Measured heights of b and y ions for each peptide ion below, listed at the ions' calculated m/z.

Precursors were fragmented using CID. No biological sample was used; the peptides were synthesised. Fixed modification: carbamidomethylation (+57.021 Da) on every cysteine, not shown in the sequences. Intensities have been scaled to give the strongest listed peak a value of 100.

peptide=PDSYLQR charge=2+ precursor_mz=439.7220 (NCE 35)
175.119	7	y1
213.087	32	b2
300.119	12	b3
303.178	13	y2
416.262	29	y3
463.182	4	b4
576.266	5	b5
579.325	21	y4
666.357	100	y5
704.325	5	b6
781.384	45	y6

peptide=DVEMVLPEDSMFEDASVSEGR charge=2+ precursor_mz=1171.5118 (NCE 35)
448.215	7	y4
475.186	5	b4
547.283	2	y5
574.254	13	b5
634.315	7	y6
687.338	20	b6
705.353	3	y7
820.380	6	y8
828.346	4	y15(2+)
884.888	8	y16(2+)
934.423	2	y17(2+)
949.422	7	y9
999.943	5	y18(2+)
1028.460	4	b9
1064.464	4	y19(2+)
1096.491	11	y10
1113.998	2	y20(2+)
1115.493	2	b10
1227.531	3	y11
1246.533	4	b11
1314.563	6	y12
1393.601	10	b12
1429.590	4	y13
1522.644	6	b13
1558.633	2	y14
1637.671	7	b14
1655.685	100	y15
1708.708	6	b15
1768.769	21	y16
1795.740	2	b16
1867.838	3	y17
1894.808	10	b17
1981.841	2	b18

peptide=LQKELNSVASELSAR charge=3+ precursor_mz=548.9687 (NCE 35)
175.119	2	y1
242.150	7	b2
246.156	7	y2
288.161	1	y5(2+)
331.677	5	y6(2+)
333.188	28	y3
363.711	3	b6(2+)
367.196	8	y7(2+)
370.245	3	b3
407.227	7	b7(2+)
416.730	4	y8(2+)
446.272	46	y4
456.761	26	b8(2+)
460.246	2	y9(2+)
492.280	14	b9(2+)
499.287	3	b4
517.267	2	y10(2+)
535.796	8	b10(2+)
575.315	19	y5
600.317	16	b11(2+)
612.372	5	b5
638.331	1	y12(2+)
656.859	15	b12(2+)
662.347	59	y6
700.375	9	b13(2+)
702.378	23	y13(2+)
726.414	6	b6
733.384	100	y7
735.894	6	b14(2+)
766.407	4	y14(2+)
813.446	6	b7
832.452	3	y8
912.515	8	b8
919.484	2	y9
983.552	4	b9

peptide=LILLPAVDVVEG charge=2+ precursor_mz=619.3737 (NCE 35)
205.082	8	y2
227.175	8	b2
304.150	7	y3
340.259	23	b3
403.219	3	y4
453.344	37	b4
518.246	75	y5
550.396	2	b5
688.351	2	y7
720.502	100	b7
785.404	61	y8
835.529	6	b8
898.488	7	y9
934.597	13	b9
1011.572	3	y10
1033.666	38	b10

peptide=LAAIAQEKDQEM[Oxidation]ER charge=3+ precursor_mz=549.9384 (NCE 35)
185.128	8	b2
256.166	7	b3
369.250	5	b4
412.166	2	y6(2+)
440.287	3	b5
451.197	1	y3
470.759	1	b9(2+)
476.214	2	y7(2+)
534.788	2	b10(2+)
540.735	8	y8(2+)
580.240	1	y4
604.764	7	y9(2+)
640.283	55	y10(2+)
697.388	24	b7
732.343	100	y12(2+)
767.862	17	y13(2+)

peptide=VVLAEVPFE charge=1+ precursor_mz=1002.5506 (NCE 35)
383.265	2	b4
392.182	7	y3
491.250	5	y4
512.308	27	b5
611.376	100	b6
691.330	1	y6
708.429	2	b7
804.414	3	y7
855.497	6	b8

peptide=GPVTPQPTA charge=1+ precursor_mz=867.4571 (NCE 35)
288.155	37	y3
355.198	7	b4
416.214	2	y4
513.267	100	y5
580.309	48	b6
614.314	32	y6
677.362	2	b7
778.409	13	b8
810.436	2	y8

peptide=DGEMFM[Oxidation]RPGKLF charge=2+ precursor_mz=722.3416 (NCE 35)
279.170	7	y2
302.098	11	b3
359.224	1	y6(2+)
407.265	5	y3
432.742	5	y7(2+)
433.139	7	b4
442.175	4	b7(2+)
464.287	4	y4
490.702	2	b8(2+)
506.276	11	y8(2+)
519.213	4	b9(2+)
561.340	23	y5
571.796	22	y9(2+)
580.207	12	b5
583.260	16	b10(2+)
636.317	15	y10(2+)
639.802	100	b11(2+)
664.828	95	y11(2+)
717.441	2	y6
727.243	4	b6
864.476	26	y7
883.344	23	b7
980.396	2	b8
1011.544	20	y8
1037.418	6	b9
1142.585	6	y9
1165.513	9	b10

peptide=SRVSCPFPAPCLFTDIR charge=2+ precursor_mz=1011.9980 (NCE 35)
288.203	22	y2
430.241	2	b4
590.271	4	b5
651.346	2	y5
686.829	2	b12(2+)
687.324	3	b6
717.366	1	y12(2+)
764.430	3	y6
834.393	10	b7
868.400	3	b15(2+)
924.461	3	y7
931.445	3	b8
968.482	3	y16(2+)
1002.483	22	b9
1021.514	11	y8
1092.551	2	y9
1189.603	15	y10
1336.672	1	y11
1372.650	2	b12
1433.725	15	y12
1519.719	2	b13
1593.755	1	y13
1620.766	1	b14
1680.787	2	y14
1735.793	100	b15
1779.856	1	y15
1848.877	3	b16

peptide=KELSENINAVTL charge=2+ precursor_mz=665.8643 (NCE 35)
233.150	32	y2
332.218	4	y3
371.229	3	b3
403.255	1	y4
458.261	2	b4
500.259	15	b9(2+)
517.298	5	y5
549.793	23	b10(2+)
587.304	5	b5
600.317	78	b11(2+)
630.382	2	y6
701.346	3	b6
744.425	3	y7
814.430	17	b7
928.473	6	b8
960.500	3	y9
999.511	19	b9
1098.579	100	b10
1199.627	2	b11

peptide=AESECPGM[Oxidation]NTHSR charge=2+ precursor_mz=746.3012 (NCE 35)
262.151	8	y2
288.119	2	b3
381.172	1	y6(2+)
399.210	12	y3
409.682	2	y7(2+)
417.162	6	b4
458.209	2	y8(2+)
500.258	6	y4
538.224	33	y9(2+)
577.192	12	b5
602.745	4	y10(2+)
614.300	18	y5
615.729	8	b11(2+)
646.261	64	y11(2+)
674.245	1	b6
710.783	6	y12(2+)
761.336	3	y6
818.357	4	y7
878.302	2	b8
915.410	100	y8
992.345	1	b9
1075.441	19	y9
1093.392	1	b10
1204.483	1	y10
1230.451	6	b11
1291.515	1	y11
1317.483	2	b12

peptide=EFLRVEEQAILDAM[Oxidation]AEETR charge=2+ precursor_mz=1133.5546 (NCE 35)
774.414	5	b6
823.361	24	y7
903.457	8	b7
1069.033	3	y18(2+)
1102.553	100	b9
1328.721	3	b11
1363.652	3	y12
1443.748	35	b12

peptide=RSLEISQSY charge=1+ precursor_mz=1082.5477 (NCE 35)
357.224	11	b3
397.172	3	y3
484.204	5	y4
486.267	91	b4
597.288	3	y5
599.351	20	b5
686.383	26	b6
726.330	1	y6
814.442	45	b7
839.415	5	y7
901.474	100	b8
926.447	2	y8